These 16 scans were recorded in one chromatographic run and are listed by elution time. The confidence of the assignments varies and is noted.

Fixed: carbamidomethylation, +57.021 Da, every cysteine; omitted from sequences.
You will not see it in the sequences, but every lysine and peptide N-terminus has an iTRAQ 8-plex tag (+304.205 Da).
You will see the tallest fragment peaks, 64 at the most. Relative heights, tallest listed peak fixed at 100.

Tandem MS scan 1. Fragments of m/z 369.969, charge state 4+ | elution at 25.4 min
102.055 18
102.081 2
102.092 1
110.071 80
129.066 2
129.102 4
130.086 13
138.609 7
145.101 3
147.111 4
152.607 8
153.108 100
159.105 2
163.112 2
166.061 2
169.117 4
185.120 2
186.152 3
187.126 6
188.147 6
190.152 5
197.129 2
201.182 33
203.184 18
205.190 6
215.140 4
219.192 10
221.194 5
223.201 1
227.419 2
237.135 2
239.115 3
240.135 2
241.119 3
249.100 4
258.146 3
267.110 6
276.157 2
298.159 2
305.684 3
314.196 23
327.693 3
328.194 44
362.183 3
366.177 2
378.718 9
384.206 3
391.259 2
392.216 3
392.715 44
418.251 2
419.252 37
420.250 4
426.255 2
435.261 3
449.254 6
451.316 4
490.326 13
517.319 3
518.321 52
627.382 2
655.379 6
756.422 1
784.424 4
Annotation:
* 110.071 = imm. H
* 518.321 = b2
* 392.715 = b4(2+)
* 328.194 = b3(2+)
* 419.252 = b1
* 102.055 = imm. E
* 490.326 = a2
* 449.254 = b5(2+)
* 655.379 = b3
* 267.110 = internal-HE
* 451.316 = y1
* 784.424 = b4
* 384.206 = b4-NH3(2+)
* 366.177 = internal-VHE
* 627.382 = a3
* 391.259 = a1
* 237.135 = internal-VH
* 756.422 = a4
Peptide: NVHELEK (high, 98%)

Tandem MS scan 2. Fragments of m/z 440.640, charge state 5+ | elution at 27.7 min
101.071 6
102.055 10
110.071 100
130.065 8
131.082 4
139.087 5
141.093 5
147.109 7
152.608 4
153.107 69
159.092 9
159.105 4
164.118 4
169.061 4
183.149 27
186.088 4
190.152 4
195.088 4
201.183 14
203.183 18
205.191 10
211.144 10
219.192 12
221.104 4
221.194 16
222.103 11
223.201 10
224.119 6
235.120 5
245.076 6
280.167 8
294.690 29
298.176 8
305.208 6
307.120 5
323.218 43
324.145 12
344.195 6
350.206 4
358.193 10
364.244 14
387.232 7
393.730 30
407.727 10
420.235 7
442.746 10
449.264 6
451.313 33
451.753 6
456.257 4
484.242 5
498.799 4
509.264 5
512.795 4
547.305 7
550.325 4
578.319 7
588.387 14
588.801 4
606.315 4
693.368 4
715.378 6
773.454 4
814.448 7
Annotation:
* 110.071 = imm. H
* 451.313 = y1
* 294.690 = y2(2+)
* 407.727 = b4(2+)
* 102.055 = imm. E
* 442.746 = y5-H2O(2+)
* 159.092 = imm. W
* 280.167 = internal-PLS-H2O
* 298.176 = internal-PLS
* 387.232 = y4(2+)
* 547.305 = b7-H2O(2+)
* 814.448 = b4
* 101.071 = imm. Q
* 451.753 = y5(2+)
* 509.264 = y6(2+)
* 484.242 = internal-PLSAD
* 350.206 = y3-NH3(2+)
* 693.368 = y10(2+)
* 512.795 = b6(2+)
* 773.454 = y4
* 456.257 = b5(2+)
Peptide: VSWHPLSADEGQHK (high, 99%)

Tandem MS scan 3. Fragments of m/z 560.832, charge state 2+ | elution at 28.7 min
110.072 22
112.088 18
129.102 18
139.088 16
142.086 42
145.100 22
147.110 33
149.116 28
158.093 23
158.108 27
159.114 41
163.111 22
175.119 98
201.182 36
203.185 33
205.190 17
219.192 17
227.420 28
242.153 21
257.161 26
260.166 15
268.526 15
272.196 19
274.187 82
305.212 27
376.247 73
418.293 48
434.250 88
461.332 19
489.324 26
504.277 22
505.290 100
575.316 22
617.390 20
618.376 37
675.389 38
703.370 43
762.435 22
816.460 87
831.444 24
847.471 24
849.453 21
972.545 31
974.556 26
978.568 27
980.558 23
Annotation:
* 175.119 = y1
* 274.187 = y2
* 418.293 = b1
* 703.370 = y6
* 305.212 = intact tag
* 257.161 = y2-NH3
* 847.471 = b5
* 158.093 = y1-NH3
* 504.277 = y4
* 575.316 = y5
* 617.390 = b3
* 112.088 = imm. R-NH3
Peptide: LQATEVR (fairly high, 95%)

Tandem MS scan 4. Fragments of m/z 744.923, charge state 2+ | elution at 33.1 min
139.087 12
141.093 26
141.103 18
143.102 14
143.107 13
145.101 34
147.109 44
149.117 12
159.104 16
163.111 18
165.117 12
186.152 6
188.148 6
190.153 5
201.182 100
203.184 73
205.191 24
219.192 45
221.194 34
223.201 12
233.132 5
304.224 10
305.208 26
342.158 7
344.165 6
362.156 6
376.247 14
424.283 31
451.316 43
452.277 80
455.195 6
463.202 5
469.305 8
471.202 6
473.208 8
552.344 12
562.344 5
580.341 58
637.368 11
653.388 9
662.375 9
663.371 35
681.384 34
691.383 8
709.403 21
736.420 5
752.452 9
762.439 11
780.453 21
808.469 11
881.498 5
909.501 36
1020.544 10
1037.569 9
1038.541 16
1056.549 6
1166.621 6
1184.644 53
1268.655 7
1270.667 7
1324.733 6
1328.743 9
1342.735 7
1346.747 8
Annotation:
* 452.277 = b1
* 580.341 = b2
* 451.316 = y1
* 909.501 = b5
* 663.371 = b3-H2O
* 681.384 = b3
* 424.283 = a1
* 709.403 = y3
* 780.453 = b4
* 1038.541 = b6
* 552.344 = a2
* 808.469 = y4
* 762.439 = b4-H2O
* 1020.544 = b6-H2O
* 653.388 = a3
* 1037.569 = y6
* 691.383 = y3-H2O
* 562.344 = y2-H2O
* 736.420 = parent-NH3(2+)
* 881.498 = a5
Peptide: FQTVEEK (high, 99%)

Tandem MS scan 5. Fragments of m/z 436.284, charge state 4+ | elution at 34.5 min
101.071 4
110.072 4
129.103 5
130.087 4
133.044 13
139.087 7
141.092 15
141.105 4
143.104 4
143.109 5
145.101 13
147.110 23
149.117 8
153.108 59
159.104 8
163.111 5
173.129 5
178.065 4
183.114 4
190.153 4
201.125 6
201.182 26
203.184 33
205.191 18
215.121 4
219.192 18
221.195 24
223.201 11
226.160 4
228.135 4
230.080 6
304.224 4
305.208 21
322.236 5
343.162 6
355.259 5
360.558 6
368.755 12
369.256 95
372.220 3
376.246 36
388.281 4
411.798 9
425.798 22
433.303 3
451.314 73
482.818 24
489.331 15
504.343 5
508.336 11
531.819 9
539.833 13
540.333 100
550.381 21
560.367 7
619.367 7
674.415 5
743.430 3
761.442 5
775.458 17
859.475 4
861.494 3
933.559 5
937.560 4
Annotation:
* 540.333 = b4(2+)
* 369.256 = b1(2+)
* 451.314 = y1
* 482.818 = b3(2+)
* 425.798 = b2(2+)
* 550.381 = y2
* 305.208 = intact tag
* 531.819 = b4-NH3(2+)
* 226.160 = y1(2+)
* 433.303 = y1-H2O
Peptide: KLNDLVK (medium, 65%); or KLNDIVK (very low, 35%)

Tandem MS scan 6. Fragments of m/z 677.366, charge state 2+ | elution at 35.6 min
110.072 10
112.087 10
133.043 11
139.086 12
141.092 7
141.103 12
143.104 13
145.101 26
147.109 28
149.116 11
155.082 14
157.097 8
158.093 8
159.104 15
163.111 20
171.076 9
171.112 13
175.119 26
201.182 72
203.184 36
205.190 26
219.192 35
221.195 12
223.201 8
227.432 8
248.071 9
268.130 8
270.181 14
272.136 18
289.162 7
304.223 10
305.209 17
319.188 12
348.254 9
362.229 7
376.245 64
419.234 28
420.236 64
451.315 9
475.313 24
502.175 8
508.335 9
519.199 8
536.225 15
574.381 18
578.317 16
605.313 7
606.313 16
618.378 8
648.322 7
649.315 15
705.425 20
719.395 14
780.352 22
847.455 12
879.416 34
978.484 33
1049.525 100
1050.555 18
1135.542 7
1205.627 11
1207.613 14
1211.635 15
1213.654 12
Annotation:
* 376.245 = b1
* 879.416 = y7
* 978.484 = y8
* 175.119 = y1
* 475.313 = b2
* 780.352 = y6
* 705.425 = b4
* 574.381 = b3
* 272.136 = y2-NH3
* 305.209 = intact tag
* 649.315 = y5
* 536.225 = y4
* 133.043 = imm. C(cam)
* 112.087 = imm. R-NH3
* 348.254 = a1
* 158.093 = y1-NH3
* 519.199 = y4-NH3
* 289.162 = y2
Peptide: AVVMISCNR (high, 99%)

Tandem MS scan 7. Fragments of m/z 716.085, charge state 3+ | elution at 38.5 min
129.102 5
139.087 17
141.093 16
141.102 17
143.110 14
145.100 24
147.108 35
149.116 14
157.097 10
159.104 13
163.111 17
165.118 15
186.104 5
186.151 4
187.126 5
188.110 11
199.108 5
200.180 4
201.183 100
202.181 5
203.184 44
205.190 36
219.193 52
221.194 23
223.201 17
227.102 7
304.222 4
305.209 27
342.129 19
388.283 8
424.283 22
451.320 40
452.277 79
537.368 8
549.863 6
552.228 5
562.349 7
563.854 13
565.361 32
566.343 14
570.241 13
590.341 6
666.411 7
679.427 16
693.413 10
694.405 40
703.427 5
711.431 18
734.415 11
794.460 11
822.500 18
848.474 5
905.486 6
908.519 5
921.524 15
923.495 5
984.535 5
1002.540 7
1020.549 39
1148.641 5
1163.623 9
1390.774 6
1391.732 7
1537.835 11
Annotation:
* 452.277 = b1
* 694.405 = b3
* 451.320 = y1
* 1020.549 = y6
* 565.361 = b2
* 305.209 = intact tag
* 424.283 = a1
* 342.129 = internal-PED
* 679.427 = y3
* 566.343 = y2
* 563.854 = b4(2+)
* 570.241 = internal-PEDLD
* 734.415 = b7(2+)
* 794.460 = y4
* 537.368 = a2
* 666.411 = a3
* 1002.540 = y6-H2O
* 905.486 = y5-H2O
* 923.495 = y5
* 848.474 = b9(2+)
Peptide: FIEKPEDLDK (high, 99%)

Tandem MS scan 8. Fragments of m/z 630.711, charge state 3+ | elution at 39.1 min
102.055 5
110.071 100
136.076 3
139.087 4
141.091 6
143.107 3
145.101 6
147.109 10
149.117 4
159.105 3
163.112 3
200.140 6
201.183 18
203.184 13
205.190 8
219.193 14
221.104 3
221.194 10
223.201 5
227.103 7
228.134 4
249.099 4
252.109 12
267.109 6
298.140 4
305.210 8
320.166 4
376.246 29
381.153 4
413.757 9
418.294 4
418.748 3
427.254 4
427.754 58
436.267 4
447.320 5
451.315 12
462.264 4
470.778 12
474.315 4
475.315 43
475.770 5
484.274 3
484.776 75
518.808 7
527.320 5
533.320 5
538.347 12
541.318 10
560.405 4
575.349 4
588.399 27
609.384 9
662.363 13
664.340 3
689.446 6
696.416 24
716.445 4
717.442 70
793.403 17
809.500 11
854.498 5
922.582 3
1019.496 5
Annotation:
* 110.071 = imm. H
* 484.776 = b6(2+)
* 717.442 = b4
* 427.754 = b5(2+)
* 475.315 = b2
* 376.246 = b1
* 588.399 = b3
* 696.416 = y4
* 451.315 = y1
* 252.109 = internal-HN
* 538.347 = y2
* 809.500 = y5
* 541.318 = b7(2+)
* 609.384 = y3
* 305.210 = intact tag
* 200.140 = internal-NL-CO
* 689.446 = a4
* 267.109 = internal-EH
* 102.055 = imm. E
* 447.320 = a2
* 475.770 = b6-H2O(2+)
* 854.498 = b5
* 381.153 = internal-EHN
* 228.134 = internal-NL
* 560.405 = a3
* 418.748 = b5-H2O(2+)
* 922.582 = y6
Peptide: AVIEHNLLSASK (high, 99%)

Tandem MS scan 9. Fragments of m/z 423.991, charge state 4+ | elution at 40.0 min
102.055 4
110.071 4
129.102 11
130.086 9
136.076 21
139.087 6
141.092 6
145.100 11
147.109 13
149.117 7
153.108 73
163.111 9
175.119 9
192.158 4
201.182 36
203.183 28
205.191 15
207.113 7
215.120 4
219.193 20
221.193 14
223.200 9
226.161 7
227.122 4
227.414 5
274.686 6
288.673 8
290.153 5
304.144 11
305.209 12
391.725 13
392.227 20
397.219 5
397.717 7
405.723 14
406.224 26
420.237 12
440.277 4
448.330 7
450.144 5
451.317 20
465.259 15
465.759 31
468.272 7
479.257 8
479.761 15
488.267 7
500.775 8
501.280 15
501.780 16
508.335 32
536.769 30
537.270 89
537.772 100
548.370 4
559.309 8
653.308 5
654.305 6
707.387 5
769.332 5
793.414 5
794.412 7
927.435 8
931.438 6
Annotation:
* 508.335 = y2
* 536.769 = b6(2+)
* 451.317 = y1
* 405.723 = b4(2+)
* 420.237 = b1
* 305.209 = intact tag
* 559.309 = y7(2+)
* 288.673 = b2(2+)
* 479.257 = b5(2+)
* 226.161 = y1(2+)
* 793.414 = b4-NH3
Peptide: DRFSFDLGK (high, 99%)

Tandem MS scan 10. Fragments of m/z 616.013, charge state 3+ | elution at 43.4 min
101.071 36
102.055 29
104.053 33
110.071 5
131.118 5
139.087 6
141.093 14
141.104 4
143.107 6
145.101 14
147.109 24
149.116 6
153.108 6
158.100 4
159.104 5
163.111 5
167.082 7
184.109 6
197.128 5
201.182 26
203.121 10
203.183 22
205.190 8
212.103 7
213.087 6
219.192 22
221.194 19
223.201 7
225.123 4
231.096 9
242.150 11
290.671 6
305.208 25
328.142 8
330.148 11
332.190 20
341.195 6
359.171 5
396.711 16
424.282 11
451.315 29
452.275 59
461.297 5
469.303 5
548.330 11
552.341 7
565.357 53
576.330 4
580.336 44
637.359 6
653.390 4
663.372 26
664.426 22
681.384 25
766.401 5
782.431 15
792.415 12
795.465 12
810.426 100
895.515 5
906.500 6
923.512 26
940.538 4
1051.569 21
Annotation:
* 810.426 = b4
* 452.275 = b1
* 565.357 = y2
* 580.336 = b2
* 101.071 = imm. Q
* 104.053 = imm. M
* 102.055 = imm. E
* 451.315 = y1
* 923.512 = b5
* 663.372 = b3-H2O
* 681.384 = b3
* 305.208 = intact tag
* 664.426 = y3
* 1051.569 = b6
* 782.431 = a4
* 792.415 = b4-H2O
* 795.465 = y4
* 242.150 = internal-IQ
* 424.282 = a1
* 548.330 = y2-NH3
* 231.096 = internal-TE
* 552.341 = a2
* 213.087 = internal-TE-H2O
* 359.171 = internal-QMV
* 895.515 = a5
* 653.390 = a3
Peptide: FQTEIQMVNK (high, 99%)

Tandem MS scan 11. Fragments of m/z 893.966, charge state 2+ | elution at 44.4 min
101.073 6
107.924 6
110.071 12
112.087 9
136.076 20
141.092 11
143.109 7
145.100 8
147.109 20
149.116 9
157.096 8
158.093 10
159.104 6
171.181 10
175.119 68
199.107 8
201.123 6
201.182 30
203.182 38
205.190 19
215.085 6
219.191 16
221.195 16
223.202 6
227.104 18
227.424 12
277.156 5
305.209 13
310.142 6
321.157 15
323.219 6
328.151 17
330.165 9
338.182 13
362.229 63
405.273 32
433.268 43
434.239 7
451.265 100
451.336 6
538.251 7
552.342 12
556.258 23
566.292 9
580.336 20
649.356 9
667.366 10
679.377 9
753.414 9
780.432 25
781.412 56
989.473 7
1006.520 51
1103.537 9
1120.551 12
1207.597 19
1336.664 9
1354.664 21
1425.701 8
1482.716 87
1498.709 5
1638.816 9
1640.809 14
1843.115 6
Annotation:
* 451.265 = y3
* 175.119 = y1
* 362.229 = b1
* 781.412 = b5
* 1006.520 = y8
* 433.268 = b2
* 405.273 = a2
* 780.432 = y6
* 556.258 = internal-PETLD
* 1354.664 = y11
* 580.336 = b3
* 136.076 = imm. Y
* 1207.597 = y10
* 227.104 = internal-PE
* 328.151 = internal-PET
* 321.157 = y2-NH3
* 338.182 = y2
* 305.209 = intact tag
* 552.342 = a3
* 1120.551 = y9
* 158.093 = y1-NH3
* 667.366 = b4
* 330.165 = internal-TLD
* 679.377 = y5
* 649.356 = b4-H2O
* 112.087 = imm. R-NH3
* 753.414 = a5
* 1336.664 = b10
* 566.292 = y4
* 1103.537 = y9-NH3
* 1425.701 = y12
* 199.107 = internal-PE-CO
* 434.239 = y3-NH3
* 277.156 = internal-LY
Peptide: GAFSNPETLDLYR (high, 99%)

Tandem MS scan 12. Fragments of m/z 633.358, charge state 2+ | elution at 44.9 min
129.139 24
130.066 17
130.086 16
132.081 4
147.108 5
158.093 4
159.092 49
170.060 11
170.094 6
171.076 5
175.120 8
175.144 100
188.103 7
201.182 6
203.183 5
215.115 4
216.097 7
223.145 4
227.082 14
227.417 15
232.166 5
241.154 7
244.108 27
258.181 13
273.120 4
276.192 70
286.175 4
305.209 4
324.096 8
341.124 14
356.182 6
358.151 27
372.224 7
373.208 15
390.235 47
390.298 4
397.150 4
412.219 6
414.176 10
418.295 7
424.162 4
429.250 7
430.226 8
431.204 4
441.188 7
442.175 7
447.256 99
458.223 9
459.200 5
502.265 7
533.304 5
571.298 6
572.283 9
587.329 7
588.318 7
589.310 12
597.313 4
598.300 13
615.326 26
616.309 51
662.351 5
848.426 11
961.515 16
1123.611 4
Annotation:
* 159.092 = imm. W
* 848.426 = y7
* 175.120 = y1
* 418.295 = b1
* 533.304 = y5
* 662.351 = y6
* 215.115 = y2-NH3
* 158.093 = y1-NH3
* 390.298 = a1
Peptide: LWEISTGR (fairly high, 90%)

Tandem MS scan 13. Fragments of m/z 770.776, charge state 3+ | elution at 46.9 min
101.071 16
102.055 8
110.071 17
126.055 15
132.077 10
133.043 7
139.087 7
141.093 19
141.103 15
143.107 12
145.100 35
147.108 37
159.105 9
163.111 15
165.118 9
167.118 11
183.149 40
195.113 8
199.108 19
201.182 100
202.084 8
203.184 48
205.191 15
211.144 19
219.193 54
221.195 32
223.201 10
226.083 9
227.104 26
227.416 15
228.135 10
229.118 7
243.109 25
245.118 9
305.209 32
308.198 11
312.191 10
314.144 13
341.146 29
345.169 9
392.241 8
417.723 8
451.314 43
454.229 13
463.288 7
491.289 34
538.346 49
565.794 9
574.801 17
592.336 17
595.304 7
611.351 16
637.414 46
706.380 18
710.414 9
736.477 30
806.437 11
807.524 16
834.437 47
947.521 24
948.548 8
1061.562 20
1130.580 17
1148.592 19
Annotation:
* 538.346 = y2
* 834.437 = b4
* 637.414 = y3
* 451.314 = y1
* 491.289 = b1
* 305.209 = intact tag
* 736.477 = y4
* 947.521 = b5
* 1061.562 = b6
* 1148.592 = b7
* 706.380 = b3
* 592.336 = b2
* 1130.580 = b7-H2O
* 101.071 = imm. Q
* 807.524 = y5
* 314.144 = internal-NQA
* 806.437 = a4
* 463.288 = a1
Peptide: WTNQLNSLNQAVVSK (fairly high, 90%)

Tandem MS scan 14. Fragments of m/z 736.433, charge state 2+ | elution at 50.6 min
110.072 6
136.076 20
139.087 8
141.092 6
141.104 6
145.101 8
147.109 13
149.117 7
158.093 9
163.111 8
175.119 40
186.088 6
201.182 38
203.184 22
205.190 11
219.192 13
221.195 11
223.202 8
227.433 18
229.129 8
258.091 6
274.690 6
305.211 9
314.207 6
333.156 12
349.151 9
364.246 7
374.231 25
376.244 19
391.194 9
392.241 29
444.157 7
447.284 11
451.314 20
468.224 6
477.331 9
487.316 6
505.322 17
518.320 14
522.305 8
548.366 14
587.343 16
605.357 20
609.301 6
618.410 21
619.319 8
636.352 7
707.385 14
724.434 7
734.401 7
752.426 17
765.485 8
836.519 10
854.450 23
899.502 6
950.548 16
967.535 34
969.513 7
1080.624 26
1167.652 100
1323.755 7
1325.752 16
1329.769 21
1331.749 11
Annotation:
* 175.119 = y1
* 967.535 = y8
* 392.241 = b1
* 1080.624 = y9
* 854.450 = y7
* 618.410 = b3
* 136.076 = imm. Y
* 505.322 = b2
* 950.548 = b6
* 707.385 = y6
* 333.156 = internal-FAN
* 836.519 = b5
* 158.093 = y1-NH3
* 305.211 = intact tag
* 349.151 = internal-ANY
* 477.331 = a2
* 522.305 = y4
* 765.485 = b4
* 619.319 = y5-NH3
* 229.129 = y2-NH3
* 636.352 = y5
* 364.246 = a1
* 487.316 = b2-H2O
Peptide: SIIFANYIAR (high, 99%)

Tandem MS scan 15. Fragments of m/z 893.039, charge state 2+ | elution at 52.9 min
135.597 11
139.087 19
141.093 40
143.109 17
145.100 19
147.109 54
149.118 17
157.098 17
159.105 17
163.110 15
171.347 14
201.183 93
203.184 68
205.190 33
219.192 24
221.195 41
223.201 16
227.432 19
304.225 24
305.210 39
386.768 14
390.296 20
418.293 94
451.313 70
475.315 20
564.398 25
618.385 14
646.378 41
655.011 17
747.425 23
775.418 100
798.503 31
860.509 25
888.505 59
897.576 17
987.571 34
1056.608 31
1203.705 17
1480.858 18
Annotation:
* 775.418 = b5
* 418.293 = b1
* 451.313 = y1
* 888.505 = b6
* 646.378 = b4
* 305.210 = intact tag
* 987.571 = b7
* 798.503 = y4
* 564.398 = y2
* 860.509 = a6
* 747.425 = a5
* 475.315 = b2
* 390.296 = a1
* 897.576 = y5
* 618.385 = a4
Peptide: LGGNEIVSFLK (high, 99%)

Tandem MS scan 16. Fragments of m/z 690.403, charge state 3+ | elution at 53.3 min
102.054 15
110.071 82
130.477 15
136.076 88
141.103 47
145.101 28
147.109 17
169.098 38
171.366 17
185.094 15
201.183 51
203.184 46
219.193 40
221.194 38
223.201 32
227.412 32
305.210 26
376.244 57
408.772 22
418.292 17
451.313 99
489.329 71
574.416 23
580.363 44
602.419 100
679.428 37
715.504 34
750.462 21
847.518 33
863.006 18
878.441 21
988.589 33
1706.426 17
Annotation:
* 602.419 = b3
* 451.313 = y1
* 489.329 = b2
* 376.244 = b1
* 141.103 = internal-PA-CO
* 580.363 = y2
* 169.098 = internal-PA
* 679.428 = y3
* 715.504 = b4
* 847.518 = y5
* 988.589 = b7
* 305.210 = intact tag
* 574.416 = a3
* 750.462 = y4
* 102.054 = imm. E
Peptide: ALLLTGDFSPAVEK (high, 99%)

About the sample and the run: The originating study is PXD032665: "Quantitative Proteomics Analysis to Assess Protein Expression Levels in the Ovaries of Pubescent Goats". Origin (species): Capra hircus. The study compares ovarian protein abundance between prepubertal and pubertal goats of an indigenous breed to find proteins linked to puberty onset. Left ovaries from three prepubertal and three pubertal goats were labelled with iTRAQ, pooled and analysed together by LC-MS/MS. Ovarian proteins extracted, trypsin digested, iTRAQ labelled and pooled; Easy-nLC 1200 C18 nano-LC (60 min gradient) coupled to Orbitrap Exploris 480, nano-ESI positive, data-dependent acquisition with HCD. Conditions of this sample: strain: Anhui white goat; material: ovary; itraq mix: prepubertal and pubertal ovaries. The digest was prepared with trypsin.